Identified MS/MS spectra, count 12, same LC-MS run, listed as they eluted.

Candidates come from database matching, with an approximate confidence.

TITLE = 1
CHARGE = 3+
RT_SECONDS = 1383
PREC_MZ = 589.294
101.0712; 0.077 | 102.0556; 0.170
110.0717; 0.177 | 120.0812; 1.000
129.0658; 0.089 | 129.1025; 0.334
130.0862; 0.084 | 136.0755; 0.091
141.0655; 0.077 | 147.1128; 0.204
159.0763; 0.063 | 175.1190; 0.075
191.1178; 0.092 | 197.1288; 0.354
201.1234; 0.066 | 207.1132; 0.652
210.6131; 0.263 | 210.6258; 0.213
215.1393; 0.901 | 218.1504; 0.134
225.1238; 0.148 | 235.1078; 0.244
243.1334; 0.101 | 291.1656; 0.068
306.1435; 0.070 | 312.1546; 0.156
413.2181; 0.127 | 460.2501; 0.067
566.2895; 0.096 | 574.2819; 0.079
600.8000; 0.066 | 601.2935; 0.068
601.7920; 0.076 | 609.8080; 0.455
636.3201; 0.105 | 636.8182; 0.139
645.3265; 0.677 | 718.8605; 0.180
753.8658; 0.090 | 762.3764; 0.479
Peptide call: ELSFASEEERKNQAK, probability 99%
Assignments: F immonium 120.0812 | a2 215.1393 | y11++ 645.3265 | SF-CO internal 207.1132 | y13++ 762.3764 | y10++ 609.8080 | y1-H2O 129.1025 | SF internal 235.1078 | y1 147.1128 | y12++ 718.8605 | a1 102.0556 | b3-H2O 312.1546 | b2-H2O 225.1238 | y11-NH3++ 636.8182 | y2 218.1504 | y11-H2O++ 636.3201 | b2 243.1334 | y9++ 566.2895 | y13-NH3++ 753.8658 | y1-NH3 130.0862 | AS-H2O internal 141.0655 | Q immonium 101.0712 | y10-NH3++ M+1 601.7920 | SFA internal 306.1435 | y10-NH3++ 601.2935 | y4 460.2501 | y10-H2O++ 600.8000 | y2-NH3 201.1234 | AS internal 159.0763

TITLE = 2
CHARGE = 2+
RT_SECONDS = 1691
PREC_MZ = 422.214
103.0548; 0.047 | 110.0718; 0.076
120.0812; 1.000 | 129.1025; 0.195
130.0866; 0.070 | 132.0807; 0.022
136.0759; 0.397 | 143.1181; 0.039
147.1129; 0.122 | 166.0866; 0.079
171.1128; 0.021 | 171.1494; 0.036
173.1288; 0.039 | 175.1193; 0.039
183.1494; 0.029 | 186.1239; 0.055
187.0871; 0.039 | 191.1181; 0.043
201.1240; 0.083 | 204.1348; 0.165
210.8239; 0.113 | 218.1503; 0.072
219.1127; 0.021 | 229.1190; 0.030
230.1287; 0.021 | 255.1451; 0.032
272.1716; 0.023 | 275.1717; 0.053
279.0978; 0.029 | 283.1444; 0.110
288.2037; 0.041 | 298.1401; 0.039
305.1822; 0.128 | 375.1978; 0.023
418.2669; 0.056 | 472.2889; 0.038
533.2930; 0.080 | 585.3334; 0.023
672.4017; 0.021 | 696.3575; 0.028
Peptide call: FYDISAK, probability 99%
Assignments: F immonium 120.0812 | Y immonium 136.0759 | y1-H2O 129.1025 | y3 305.1822 | y1 147.1129 | a2 283.1444 | y2-NH3 201.1240 | y5 533.2930 | y2 218.1503 | y1-NH3 130.0866 | y4 418.2669 | DI internal 229.1190 | YD internal 279.0978 | y6 696.3575

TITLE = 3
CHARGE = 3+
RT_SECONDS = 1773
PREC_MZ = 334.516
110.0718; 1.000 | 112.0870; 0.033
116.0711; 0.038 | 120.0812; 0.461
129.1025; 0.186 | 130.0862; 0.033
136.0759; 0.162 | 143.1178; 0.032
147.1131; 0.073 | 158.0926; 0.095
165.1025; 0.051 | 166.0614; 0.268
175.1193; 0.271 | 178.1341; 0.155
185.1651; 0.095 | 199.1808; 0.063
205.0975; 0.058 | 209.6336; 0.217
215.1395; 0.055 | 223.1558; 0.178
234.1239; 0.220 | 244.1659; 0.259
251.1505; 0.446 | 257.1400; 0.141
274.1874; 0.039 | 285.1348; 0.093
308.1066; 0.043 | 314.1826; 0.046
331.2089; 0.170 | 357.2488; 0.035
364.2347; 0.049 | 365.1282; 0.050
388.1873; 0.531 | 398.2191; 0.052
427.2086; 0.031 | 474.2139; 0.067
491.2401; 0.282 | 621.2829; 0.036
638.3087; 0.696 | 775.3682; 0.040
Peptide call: LLHFC[+57.0215]GVR, probability 99%
Assignments: H immonium 110.0718 | y5 638.3087 | y6++ 388.1873 | F immonium 120.0812 | LH internal 251.1505 | y4 491.2401 | y1 175.1193 | LH-CO internal 223.1558 | y3 331.2089 | HF-CO internal 257.1400 | y1-NH3 158.0926 | HF internal 285.1348 | y4-NH3 474.2139 | a2 199.1808 | LHF internal 398.2191 | FC[+57.0215]G internal 365.1282 | b3 364.2347 | y3-NH3 314.1826 | FC[+57.0215] internal 308.1066 | y6 775.3682 | y2 274.1874 | y5-NH3 621.2829 | R-NH3 immonium 112.0870

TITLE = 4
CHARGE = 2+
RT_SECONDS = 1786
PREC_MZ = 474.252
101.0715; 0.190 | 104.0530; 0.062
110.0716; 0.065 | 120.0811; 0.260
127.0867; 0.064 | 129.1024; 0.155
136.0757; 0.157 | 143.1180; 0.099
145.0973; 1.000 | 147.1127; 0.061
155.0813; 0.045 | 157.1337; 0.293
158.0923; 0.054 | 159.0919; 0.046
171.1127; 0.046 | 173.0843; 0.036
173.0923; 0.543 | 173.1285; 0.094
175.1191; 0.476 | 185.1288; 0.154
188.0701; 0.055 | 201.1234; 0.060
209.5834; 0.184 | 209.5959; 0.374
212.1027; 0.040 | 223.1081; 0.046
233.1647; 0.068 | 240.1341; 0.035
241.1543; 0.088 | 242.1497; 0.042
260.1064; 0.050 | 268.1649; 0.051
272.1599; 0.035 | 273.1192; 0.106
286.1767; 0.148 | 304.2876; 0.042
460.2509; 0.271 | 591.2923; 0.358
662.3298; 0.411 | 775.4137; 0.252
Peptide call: TALAMGIDR, probability 99%
Assignments: a2 145.0973 | b2 173.0923 | y1 175.1191 | y6 662.3298 | y5 591.2923 | AL-CO internal 157.1337 | y4 460.2509 | y7 775.4137 | AL internal 185.1288 | b3 286.1767 | y2-NH3 273.1192 | GI-CO internal 143.1180 | M immonium 104.0530 | y1-NH3 158.0923 | b3-H2O 268.1649 | AMG internal 260.1064 | GI internal 171.1127 | b2-H2O 155.0813

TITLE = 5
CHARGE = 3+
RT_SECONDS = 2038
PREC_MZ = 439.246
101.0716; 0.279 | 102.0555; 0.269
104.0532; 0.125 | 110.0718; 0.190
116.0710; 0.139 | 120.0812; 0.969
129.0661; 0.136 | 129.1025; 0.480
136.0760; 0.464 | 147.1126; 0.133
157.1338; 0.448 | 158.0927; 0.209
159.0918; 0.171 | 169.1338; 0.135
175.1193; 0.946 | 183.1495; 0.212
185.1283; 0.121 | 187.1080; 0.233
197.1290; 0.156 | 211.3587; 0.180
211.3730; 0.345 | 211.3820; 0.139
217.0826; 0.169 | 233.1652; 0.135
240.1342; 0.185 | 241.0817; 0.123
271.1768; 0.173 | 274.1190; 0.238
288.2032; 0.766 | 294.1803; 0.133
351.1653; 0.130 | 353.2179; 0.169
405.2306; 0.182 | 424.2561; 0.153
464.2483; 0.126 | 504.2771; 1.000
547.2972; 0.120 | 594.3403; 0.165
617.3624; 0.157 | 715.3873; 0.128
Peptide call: EKLAQEISELR, probability 85%
Assignments: y4 504.2771 | y1 175.1193 | y2 288.2032 | Q immonium 101.0716 | a1 102.0555 | y1-NH3 158.0927 | b2-H2O 240.1342 | y2-NH3 271.1768 | b3-H2O 353.2179 | y5 617.3624 | b4-H2O 424.2561 | y8-H2O++ 464.2483

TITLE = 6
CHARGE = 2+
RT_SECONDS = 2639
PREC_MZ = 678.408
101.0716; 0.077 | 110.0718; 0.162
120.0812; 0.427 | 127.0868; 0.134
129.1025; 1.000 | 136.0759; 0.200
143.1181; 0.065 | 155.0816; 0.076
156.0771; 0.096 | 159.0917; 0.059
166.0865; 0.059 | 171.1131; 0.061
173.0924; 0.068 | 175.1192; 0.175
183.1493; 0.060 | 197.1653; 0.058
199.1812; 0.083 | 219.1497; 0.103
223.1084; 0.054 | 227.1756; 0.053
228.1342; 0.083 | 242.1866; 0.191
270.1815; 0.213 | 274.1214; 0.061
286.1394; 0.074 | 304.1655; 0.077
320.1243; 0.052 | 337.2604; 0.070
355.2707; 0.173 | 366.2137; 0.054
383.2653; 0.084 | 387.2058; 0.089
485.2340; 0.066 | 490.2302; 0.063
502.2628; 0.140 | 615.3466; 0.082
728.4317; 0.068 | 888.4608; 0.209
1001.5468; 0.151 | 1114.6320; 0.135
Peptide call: IKLIC[+57.0215]LLPTER, probability 99%
Assignments: y7 888.4608 | b2 242.1866 | y1 175.1192 | b3 355.2707 | y8 1001.5468 | y4 502.2628 | y9 1114.6320 | LIC[+57.0215] internal 387.2058 | y5 615.3466 | y2 304.1655 | b3-H2O 337.2604 | y6 728.4317 | y4-NH3 485.2340

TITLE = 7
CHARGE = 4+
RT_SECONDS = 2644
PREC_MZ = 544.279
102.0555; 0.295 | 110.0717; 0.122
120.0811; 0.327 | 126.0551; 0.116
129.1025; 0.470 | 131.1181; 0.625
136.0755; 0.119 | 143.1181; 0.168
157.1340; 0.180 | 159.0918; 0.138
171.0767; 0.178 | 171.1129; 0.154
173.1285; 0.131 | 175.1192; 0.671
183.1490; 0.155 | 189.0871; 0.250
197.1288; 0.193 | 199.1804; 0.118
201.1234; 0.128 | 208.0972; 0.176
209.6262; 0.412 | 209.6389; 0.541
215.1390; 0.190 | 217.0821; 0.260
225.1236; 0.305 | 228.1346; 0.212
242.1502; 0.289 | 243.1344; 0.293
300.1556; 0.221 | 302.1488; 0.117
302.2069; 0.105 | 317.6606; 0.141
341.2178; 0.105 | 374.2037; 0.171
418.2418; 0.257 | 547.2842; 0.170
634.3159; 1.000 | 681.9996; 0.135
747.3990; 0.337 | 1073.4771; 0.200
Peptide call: LQSEVDRLEDELLSEKDR, probability 90%
Assignments: y5 634.3159 | y1 175.1192 | y3++ 209.6262 | y6 747.3990 | b2-NH3 225.1236 | E immonium 102.0555 | b2 242.1502 | y3 418.2418 | y6++ 374.2037 | y4 547.2842 | y5++ 317.6606

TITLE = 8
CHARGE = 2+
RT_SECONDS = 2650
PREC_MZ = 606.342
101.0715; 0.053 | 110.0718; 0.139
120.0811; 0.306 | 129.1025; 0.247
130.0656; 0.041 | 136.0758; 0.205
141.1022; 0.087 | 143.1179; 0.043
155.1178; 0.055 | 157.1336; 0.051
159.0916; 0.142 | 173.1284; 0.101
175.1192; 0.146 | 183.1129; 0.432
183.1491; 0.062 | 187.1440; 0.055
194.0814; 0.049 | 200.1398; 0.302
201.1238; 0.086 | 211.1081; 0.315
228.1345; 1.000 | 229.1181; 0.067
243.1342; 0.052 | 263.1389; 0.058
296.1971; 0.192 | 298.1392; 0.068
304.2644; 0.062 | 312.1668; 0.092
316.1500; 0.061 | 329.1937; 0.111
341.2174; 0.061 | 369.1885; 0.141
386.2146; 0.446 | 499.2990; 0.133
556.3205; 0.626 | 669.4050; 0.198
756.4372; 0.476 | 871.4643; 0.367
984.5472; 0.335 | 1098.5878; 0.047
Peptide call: LNLDSLGLGPGR, probability 99%
Assignments: b2 228.1345 | y6 556.3205 | y8 756.4372 | y4 386.2146 | SL-H2O internal 183.1129 | y9 871.4643 | y10 984.5472 | b2-NH3 211.1081 | a2 200.1398 | y7 669.4050 | y1 175.1192 | y4-NH3 369.1885 | y5 499.2990 | y3 329.1937 | SL-CO internal 173.1284 | y3-NH3 312.1668 | SL internal 201.1238 | LDS-H2O internal 298.1392 | LD internal 229.1181 | LDS internal 316.1500 | b3 341.2174 | y11 1098.5878

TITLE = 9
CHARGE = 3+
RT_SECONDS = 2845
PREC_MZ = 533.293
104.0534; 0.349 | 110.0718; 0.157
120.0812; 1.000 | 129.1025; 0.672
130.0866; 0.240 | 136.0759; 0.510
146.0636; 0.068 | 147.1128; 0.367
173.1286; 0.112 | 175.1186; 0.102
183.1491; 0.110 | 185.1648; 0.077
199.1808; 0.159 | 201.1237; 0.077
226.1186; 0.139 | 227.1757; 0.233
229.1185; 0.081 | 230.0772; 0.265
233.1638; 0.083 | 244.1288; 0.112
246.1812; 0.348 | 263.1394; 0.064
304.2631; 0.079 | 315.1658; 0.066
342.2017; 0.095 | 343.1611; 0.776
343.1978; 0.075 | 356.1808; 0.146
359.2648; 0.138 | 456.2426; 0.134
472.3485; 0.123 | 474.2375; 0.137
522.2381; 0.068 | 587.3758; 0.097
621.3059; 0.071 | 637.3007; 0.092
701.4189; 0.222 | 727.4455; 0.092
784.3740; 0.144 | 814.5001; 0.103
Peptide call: MDKVYFINDLIVK, probability 99%
Assignments: F immonium 120.0812 | IND internal 343.1611 | y1-H2O 129.1025 | Y immonium 136.0759 | y1 147.1128 | M immonium 104.0534 | y2 246.1812 | ND internal 230.0772 | y1-NH3 130.0866 | LI internal 227.1757 | y6 701.4189 | LI-CO internal 199.1808 | b6 784.3740 | y3 359.2648 | b4 474.2375 | INDL internal 456.2426 | y4 472.3485 | DK internal 244.1288 | y7 814.5001 | y5 587.3758 | DLI internal 342.2017 | b5 637.3007 | DL internal 229.1185 | DL-CO internal 201.1237 | DKV internal 343.1978 | VY internal 263.1394

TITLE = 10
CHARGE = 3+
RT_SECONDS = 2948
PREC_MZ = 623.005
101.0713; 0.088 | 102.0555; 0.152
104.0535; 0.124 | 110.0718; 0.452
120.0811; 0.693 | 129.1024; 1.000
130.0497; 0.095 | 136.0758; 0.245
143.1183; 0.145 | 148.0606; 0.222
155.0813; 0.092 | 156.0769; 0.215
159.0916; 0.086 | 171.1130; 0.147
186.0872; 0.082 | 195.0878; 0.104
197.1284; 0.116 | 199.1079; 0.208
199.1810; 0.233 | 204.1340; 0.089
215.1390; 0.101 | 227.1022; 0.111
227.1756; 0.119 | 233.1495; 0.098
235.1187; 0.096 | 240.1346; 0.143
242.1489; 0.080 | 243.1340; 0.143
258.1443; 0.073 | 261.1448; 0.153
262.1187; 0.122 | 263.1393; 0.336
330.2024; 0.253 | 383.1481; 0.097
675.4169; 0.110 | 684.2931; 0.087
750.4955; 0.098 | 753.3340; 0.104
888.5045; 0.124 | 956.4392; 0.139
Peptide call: MNHGIAELIKIEKELE, probability 90%
Assignments: H immonium 110.0718 | y1 148.0606 | y2 261.1448 | E immonium 102.0555 | y2-H2O 243.1340 | M immonium 104.0535 | y7 888.5045 | b7 753.3340 | b3 383.1481 | y1-H2O 130.0497 | GIA internal 242.1489

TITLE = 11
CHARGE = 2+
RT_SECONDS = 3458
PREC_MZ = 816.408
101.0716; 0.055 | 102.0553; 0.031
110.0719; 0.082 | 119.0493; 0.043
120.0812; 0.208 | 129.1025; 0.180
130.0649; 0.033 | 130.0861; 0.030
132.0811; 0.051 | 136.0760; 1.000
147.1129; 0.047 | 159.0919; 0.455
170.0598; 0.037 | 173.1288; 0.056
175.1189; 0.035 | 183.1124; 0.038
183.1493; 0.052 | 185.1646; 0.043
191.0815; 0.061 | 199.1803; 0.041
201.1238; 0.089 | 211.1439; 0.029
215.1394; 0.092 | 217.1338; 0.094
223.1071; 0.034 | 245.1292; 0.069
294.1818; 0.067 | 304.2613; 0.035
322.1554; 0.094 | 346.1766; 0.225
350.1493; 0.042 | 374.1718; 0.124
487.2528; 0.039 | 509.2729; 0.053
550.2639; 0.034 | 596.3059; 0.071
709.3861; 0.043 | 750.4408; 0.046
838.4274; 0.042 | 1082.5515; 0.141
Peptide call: LSYWPFEISSQFK, probability 99%
Assignments: Y immonium 136.0760 | W immonium 159.0919 | b3-H2O 346.1766 | F immonium 120.0812 | y1-H2O 129.1025 | y9 1082.5515 | PFE internal 374.1718 | PF-CO internal 217.1338 | YW-CO internal 322.1554 | b2 201.1238 | y5 596.3059 | PF internal 245.1292 | y2 294.1818 | a2 173.1288 | Q immonium 101.0716 | y4 509.2729 | y1 147.1129 | y6 709.3861 | YW internal 350.1493 | y7 838.4274 | PFEI internal 487.2528 | b2-H2O 183.1124 | b4 550.2639 | E immonium 102.0553 | y1-NH3 130.0861

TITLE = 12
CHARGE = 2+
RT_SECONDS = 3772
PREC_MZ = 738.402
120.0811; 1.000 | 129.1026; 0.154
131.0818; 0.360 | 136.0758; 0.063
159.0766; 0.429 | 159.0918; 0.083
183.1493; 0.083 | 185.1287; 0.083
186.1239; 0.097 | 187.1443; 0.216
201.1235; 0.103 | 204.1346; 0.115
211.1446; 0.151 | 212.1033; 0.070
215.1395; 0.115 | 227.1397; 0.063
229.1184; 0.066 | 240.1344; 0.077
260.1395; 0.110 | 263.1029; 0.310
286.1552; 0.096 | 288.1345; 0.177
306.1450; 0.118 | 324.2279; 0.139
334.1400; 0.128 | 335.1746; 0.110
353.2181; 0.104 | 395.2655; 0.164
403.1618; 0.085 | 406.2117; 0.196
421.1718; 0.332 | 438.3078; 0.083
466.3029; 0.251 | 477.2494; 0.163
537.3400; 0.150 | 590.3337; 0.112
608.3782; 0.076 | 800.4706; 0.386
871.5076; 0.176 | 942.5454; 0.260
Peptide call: SAFDIAAPLLAAMGK, probability 99%
Assignments: F immonium 120.0811 | b2 159.0766 | y8 800.4706 | a2 131.0818 | b4 421.1718 | FD internal 263.1029 | y10 942.5454 | PLLAA internal 466.3029 | y4 406.2117 | b3-H2O 288.1345 | y9 871.5076 | APLL internal 395.2655 | y5 477.2494 | y1-H2O 129.1026 | PL internal 211.1446 | PLL internal 324.2279 | AFD internal 334.1400 | b3 306.1450 | y2 204.1346 | y6 590.3337 | y3 335.1746 | IAAP internal 353.2181 | DI-CO internal 201.1235 | y2-H2O 186.1239 | b4-H2O 403.1618 | PL-CO internal 183.1493 | IA internal 185.1287 | AAP internal 240.1344 | DI internal 229.1184

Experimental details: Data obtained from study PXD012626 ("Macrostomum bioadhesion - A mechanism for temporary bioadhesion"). In terms of species, the sample is from Macrostomum lignano. The sample: strain: DV1. Proteolysis: trypsin. Setup: Q Exactive, HCD.